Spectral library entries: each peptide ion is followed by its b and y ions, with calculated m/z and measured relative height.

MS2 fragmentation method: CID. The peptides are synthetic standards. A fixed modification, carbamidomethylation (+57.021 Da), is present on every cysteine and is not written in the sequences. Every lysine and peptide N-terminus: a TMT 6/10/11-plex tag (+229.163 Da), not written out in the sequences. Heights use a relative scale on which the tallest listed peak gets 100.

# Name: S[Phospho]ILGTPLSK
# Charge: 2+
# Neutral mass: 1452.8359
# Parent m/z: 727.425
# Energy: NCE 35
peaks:
376.28 <15.00>(y1) 397.17 <15.00>(b1) 463.31 <13.00>(y2) 472.80 <1.00>(y7(2+)) 510.25 <3.00>(b2) 576.39 <2.00>(y3)
623.34 <34.01>(b3) 673.44 <100.00>(y4) 680.36 <20.00>(b4) 774.49 <18.01>(y5) 781.41 <5.00>(b5) 831.51 <50.98>(y6)
944.60 <30.00>(y7) 991.54 <5.00>(b7) 1057.68 <24.00>(y8) 1078.57 <4.00>(b8)

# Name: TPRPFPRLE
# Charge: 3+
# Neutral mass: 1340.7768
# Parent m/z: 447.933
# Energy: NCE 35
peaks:
148.06 <6.82>(y1) 257.65 <2.27>(y4(2+)) 261.14 <4.55>(y2) 292.69 <100.00>(b3(2+)) 331.22 <56.84>(b1) 341.22 <2.27>(b4(2+))
379.71 <13.64>(y6(2+)) 414.75 <50.00>(b5(2+)) 417.25 <2.27>(y3) 428.27 <61.39>(b2) 463.28 <6.82>(b6(2+)) 506.29 <18.18>(y8(2+))
514.30 <75.02>(y4) 541.33 <6.82>(b7(2+)) 584.37 <9.09>(b3) 661.37 <9.09>(y5) 758.42 <86.36>(y6)

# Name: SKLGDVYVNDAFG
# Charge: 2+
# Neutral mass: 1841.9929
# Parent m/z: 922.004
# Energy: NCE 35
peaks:
529.83 <8.00>(b6(2+)) 611.37 <16.00>(b7(2+)) 660.90 <18.01>(b8(2+)) 674.46 <1.00>(b2) 717.92 <10.00>(b9(2+)) 775.43 <100.00>(b10(2+))
787.54 <2.00>(b3) 810.95 <64.99>(b11(2+)) 844.57 <2.00>(b4) 884.41 <22.00>(y8) 959.59 <14.00>(b5) 1058.66 <6.00>(b6)
1221.72 <6.00>(b7) 1320.79 <6.00>(b8)

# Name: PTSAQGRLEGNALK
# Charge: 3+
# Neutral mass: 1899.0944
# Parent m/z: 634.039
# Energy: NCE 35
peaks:
188.64 <4.35>(y1(2+)) 376.28 <47.83>(y1) 428.27 <8.70>(b2) 430.76 <4.35>(y6(2+)) 464.26 <30.44>(b7(2+)) 487.30 <8.70>(y7(2+))
489.36 <39.14>(y2) 515.30 <13.05>(b3) 520.81 <8.70>(b8(2+)) 560.40 <34.79>(y3) 565.35 <4.35>(y8(2+)) 585.33 <100.00>(b9(2+))
586.34 <30.44>(b4) 593.86 <21.74>(y9(2+)) 613.84 <34.79>(b10(2+)) 657.89 <17.40>(y10(2+)) 670.86 <21.74>(b11(2+)) 674.44 <13.05>(y4)
693.41 <26.10>(y11(2+)) 706.38 <26.10>(b12(2+)) 714.40 <30.44>(b5) 731.46 <82.62>(y5) 736.92 <30.44>(y12(2+)) 762.92 <30.44>(b13(2+))
771.42 <26.10>(b6) 787.45 <34.79>(y13(2+)) 860.50 <17.40>(y6) 973.59 <17.40>(y7)

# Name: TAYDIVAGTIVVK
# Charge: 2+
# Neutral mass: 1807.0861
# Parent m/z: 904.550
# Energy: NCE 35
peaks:
331.22 <6.00>(b1) 376.28 <27.00>(y1) 402.26 <9.00>(b2) 475.34 <23.00>(y2) 565.32 <10.00>(b3) 574.41 <23.00>(y3)
680.35 <100.00>(b4) 687.50 <12.00>(y4) 788.54 <9.00>(y5) 793.43 <42.99>(b5) 845.57 <40.99>(y6) 892.50 <28.00>(b6)
916.60 <30.00>(y7) 963.53 <31.01>(b7) 1015.67 <30.00>(y8) 1020.56 <9.00>(b8) 1121.60 <9.00>(b9) 1128.76 <43.99>(y9)
1234.69 <5.00>(b10) 1243.78 <12.00>(y10) 1333.76 <14.00>(b11) 1406.85 <7.00>(y11) 1432.82 <9.00>(b12) 1477.88 <5.00>(y12)

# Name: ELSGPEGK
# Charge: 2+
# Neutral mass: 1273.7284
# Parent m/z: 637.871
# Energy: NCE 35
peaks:
330.20 <5.00>(y4(2+)) 359.21 <71.00>(b1) 376.28 <24.00>(y1) 402.23 <2.00>(y6(2+)) 433.30 <81.01>(y2) 458.77 <1.00>(y7(2+))
472.30 <56.01>(b2) 559.33 <66.99>(b3) 562.34 <12.00>(y3) 616.35 <66.02>(b4) 659.39 <45.00>(y4) 713.40 <9.00>(b5)
716.41 <66.99>(y5) 803.45 <100.00>(y6) 842.45 <62.99>(b6) 899.47 <15.00>(b7) 916.53 <70.02>(y7)

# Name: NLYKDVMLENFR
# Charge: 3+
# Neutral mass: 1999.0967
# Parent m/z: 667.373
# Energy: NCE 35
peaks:
344.21 <4.92>(b1) 436.23 <11.47>(y3) 457.30 <4.92>(b2) 489.31 <4.92>(b4(2+)) 546.83 <100.00>(b5(2+)) 565.27 <3.28>(y4)
596.36 <21.31>(b6(2+)) 620.36 <3.28>(b3) 678.36 <4.92>(y5) 690.88 <6.56>(y9(2+)) 718.42 <13.11>(b8(2+)) 772.41 <14.76>(y10(2+))
782.94 <34.42>(b9(2+)) 809.40 <8.20>(y6) 828.95 <14.76>(y11(2+)) 839.97 <13.11>(b10(2+)) 908.47 <32.79>(y7) 913.50 <11.47>(b11(2+))
1023.49 <3.28>(y8)

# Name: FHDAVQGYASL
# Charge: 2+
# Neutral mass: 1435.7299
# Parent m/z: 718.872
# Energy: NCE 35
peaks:
377.24 <2.00>(b1) 400.22 <3.00>(b5(2+)) 464.25 <20.00>(b6(2+)) 492.76 <60.01>(b7(2+)) 510.26 <3.00>(y5) 514.30 <3.00>(b2)
574.29 <68.02>(b8(2+)) 609.81 <100.00>(b9(2+)) 629.32 <9.00>(b3) 638.31 <9.00>(y6) 653.32 <49.00>(b10(2+)) 700.36 <11.00>(b4)
737.38 <2.00>(y7) 799.43 <29.00>(b5) 808.42 <2.00>(y8) 927.49 <20.00>(b6) 984.51 <6.00>(b7) 1147.57 <5.00>(b8)
1218.61 <2.00>(b9)

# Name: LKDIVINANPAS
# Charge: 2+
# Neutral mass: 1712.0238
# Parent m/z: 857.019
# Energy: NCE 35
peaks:
274.14 <3.00>(y3) 388.18 <2.00>(y4) 570.89 <9.00>(b6(2+)) 573.26 <1.00>(y6) 627.91 <23.00>(b7(2+)) 663.43 <22.00>(b8(2+))
686.35 <3.00>(y7) 700.51 <2.00>(b2) 720.45 <100.00>(b9(2+)) 768.98 <17.00>(b10(2+)) 785.42 <2.00>(y8) 804.50 <41.99>(b11(2+))
815.54 <14.00>(b3) 898.50 <2.00>(y9) 928.62 <5.00>(b4) 1027.69 <11.00>(b5) 1140.78 <14.00>(b6) 1254.82 <4.00>(b7)
1325.86 <8.00>(b8) 1439.90 <18.01>(b9)

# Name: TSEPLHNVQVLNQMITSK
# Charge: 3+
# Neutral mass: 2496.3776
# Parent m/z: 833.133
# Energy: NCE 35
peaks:
331.22 <2.00>(b1) 376.28 <29.00>(y1) 418.25 <4.00>(b2) 447.75 <12.00>(b6(2+)) 463.31 <15.00>(y2) 504.77 <30.00>(b7(2+))
525.79 <1.00>(y7(2+)) 547.29 <18.99>(b3) 554.30 <45.00>(b8(2+)) 564.36 <66.99>(y3) 582.34 <2.00>(y8(2+)) 618.33 <66.02>(b9(2+))
644.35 <3.00>(b4) 667.87 <100.00>(b10(2+)) 677.44 <49.00>(y4) 695.90 <2.00>(y10(2+)) 724.41 <37.01>(b11(2+)) 745.43 <1.00>(y11(2+))
757.43 <23.00>(b5) 781.43 <40.99>(b12(2+)) 808.48 <43.99>(y5) 845.46 <58.98>(b13(2+)) 870.99 <4.00>(y13(2+)) 894.49 <10.00>(b6)
910.98 <68.99>(b14(2+)) 927.53 <2.00>(y14(2+)) 936.54 <22.00>(y6) 967.52 <58.01>(b15(2+)) 976.05 <6.00>(y15(2+)) 1008.53 <17.00>(b7)
1018.05 <21.00>(b16(2+)) 1050.58 <28.00>(y7) 1061.56 <24.00>(b17(2+)) 1084.09 <2.00>(y17(2+)) 1107.60 <8.00>(b8) 1163.67 <30.00>(y8)
1235.66 <3.00>(b9) 1262.73 <10.00>(y9) 1334.73 <3.00>(b10) 1390.79 <11.00>(y10) 1447.81 <3.00>(b11) 1489.86 <3.00>(y11)
1561.85 <2.00>(b12) 1603.90 <2.00>(y12)

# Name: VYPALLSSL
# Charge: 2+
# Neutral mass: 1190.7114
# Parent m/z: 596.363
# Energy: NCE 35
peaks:
219.13 <13.79>(y2) 306.17 <37.94>(y3) 419.25 <17.24>(y4) 492.30 <13.79>(b2) 532.33 <10.35>(y5) 660.39 <13.79>(b4)
700.42 <10.35>(y7) 773.48 <51.71>(b5) 886.56 <100.00>(b6) 973.59 <27.59>(b7)

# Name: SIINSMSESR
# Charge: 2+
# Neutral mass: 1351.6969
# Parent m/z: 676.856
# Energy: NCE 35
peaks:
262.15 <71.00>(y2) 317.20 <27.00>(b1) 391.19 <4.00>(y3) 430.29 <42.99>(b2) 462.22 <1.00>(y8(2+)) 478.23 <6.00>(y4)
543.37 <34.01>(b3) 609.27 <8.00>(y5) 657.41 <28.00>(b4) 696.30 <16.00>(y6) 744.45 <26.00>(b5) 810.34 <34.01>(y7)
875.49 <31.01>(b6) 923.43 <46.00>(y8) 962.52 <23.00>(b7) 1036.51 <27.00>(y9) 1091.56 <100.00>(b8) 1178.59 <20.00>(b9)

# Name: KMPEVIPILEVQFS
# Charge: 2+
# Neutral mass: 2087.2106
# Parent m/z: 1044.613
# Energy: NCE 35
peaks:
587.43 <6.00>(b1) 627.39 <6.00>(b7(2+)) 683.93 <24.00>(b8(2+)) 718.47 <9.00>(b2) 740.47 <23.00>(b9(2+)) 804.99 <56.98>(b10(2+))
854.53 <45.00>(b11(2+)) 918.56 <100.00>(b12(2+)) 932.51 <13.00>(y8) 944.56 <10.00>(b4) 992.09 <47.00>(b13(2+)) 1156.72 <74.02>(b6)
1366.85 <12.00>(b8) 1370.76 <2.00>(y12) 1479.94 <7.00>(b9) 1608.98 <6.00>(b10) 1708.05 <7.00>(b11)